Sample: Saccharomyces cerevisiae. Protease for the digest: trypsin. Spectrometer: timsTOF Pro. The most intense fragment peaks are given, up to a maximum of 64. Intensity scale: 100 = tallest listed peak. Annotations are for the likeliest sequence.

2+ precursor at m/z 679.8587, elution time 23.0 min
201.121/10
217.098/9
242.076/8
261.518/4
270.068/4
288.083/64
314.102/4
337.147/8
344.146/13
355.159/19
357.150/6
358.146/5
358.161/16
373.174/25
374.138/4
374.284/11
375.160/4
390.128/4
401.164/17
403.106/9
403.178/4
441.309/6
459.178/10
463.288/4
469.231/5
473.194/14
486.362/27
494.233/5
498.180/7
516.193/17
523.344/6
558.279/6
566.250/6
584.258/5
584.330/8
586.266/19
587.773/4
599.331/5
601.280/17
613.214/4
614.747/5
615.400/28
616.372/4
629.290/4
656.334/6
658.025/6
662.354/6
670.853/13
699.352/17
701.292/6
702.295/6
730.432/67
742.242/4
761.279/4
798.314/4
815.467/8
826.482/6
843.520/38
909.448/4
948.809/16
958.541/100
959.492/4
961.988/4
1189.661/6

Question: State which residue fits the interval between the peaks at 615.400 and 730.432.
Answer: The two peaks differ by 115.032; this matches aspartate (D), residue mass 115.027.

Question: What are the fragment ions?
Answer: [(958.541, "y8"), (730.432, "y6"), (288.083, "b3"), (843.520, "y7"), (615.400, "y5"), (486.362, "y4"), (516.193, "b5"), (401.164, "b4"), (358.161, "int. LDE"), (670.853, "p-18^2"), (344.146, "int. DDI"), (498.180, "b5-18"), (826.482, "y7-17"), (270.068, "b3-18")]

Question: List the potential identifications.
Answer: GDDIDLDELLLK (very strong, 99%)

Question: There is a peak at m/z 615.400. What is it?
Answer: The peak at m/z 615.400 is the ion y5, which here means the last 5 residues (ELLLK), charge 1+.